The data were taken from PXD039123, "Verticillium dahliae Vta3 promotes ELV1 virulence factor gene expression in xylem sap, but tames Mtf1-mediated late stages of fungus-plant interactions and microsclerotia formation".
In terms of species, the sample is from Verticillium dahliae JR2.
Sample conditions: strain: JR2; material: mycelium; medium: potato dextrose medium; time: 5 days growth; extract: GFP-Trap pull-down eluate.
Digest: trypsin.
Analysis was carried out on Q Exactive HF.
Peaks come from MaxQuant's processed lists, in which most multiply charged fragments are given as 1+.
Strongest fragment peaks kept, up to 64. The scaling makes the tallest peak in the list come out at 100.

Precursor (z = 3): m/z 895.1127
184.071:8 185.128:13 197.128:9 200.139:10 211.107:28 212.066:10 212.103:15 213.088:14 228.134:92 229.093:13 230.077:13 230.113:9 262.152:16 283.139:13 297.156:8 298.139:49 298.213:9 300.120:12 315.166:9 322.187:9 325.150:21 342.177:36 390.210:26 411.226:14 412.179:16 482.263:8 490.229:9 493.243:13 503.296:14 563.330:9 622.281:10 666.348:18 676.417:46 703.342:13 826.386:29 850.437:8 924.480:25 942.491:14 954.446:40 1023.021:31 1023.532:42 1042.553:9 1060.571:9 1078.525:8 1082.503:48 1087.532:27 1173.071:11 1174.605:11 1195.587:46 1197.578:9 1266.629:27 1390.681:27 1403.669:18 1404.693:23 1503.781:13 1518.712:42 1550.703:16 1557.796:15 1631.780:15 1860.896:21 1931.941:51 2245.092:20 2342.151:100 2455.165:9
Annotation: 262.15 (y2); 390.21 (y3); 503.30 (y4); 666.35 (y5); 826.39 (y6); 954.45 (y7); 1082.50 (y8); 1195.59 (y9); 1266.63 (y10); 1403.67 (y11); 1518.71 (y12); 1631.78 (y13); 1860.90 (y15); 1931.94 (y16); 1023.02 (y17^2+); 1087.53 (y18^2+); 2245.09 (y19); 2342.15 (y20); 228.13 (b2); 342.18 (b3); 924.48 (b9); 1078.53 (y18-H2O^2+); 211.11 (b2-NH3); 325.15 (b3-NH3); 493.24 (b5-NH3); 622.28 (b6-NH3); 200.14 (a2); 185.13 (int IA); 212.10 (int NP); 229.09 (int NN); 230.11 (int TQ); 283.14 (int NPA); 298.14 (int PAE); 322.19 (int HAL); 411.23 (int PAEI); 412.18 (int NPAE); 482.26 (int PAEIA)
Likeliest peptide: LNNPAEIATQIDHALQQC[+57.0215]YIQSR 99%
Theoretical neutral mass: 2682.3184 Da
Error: -0.8 ppm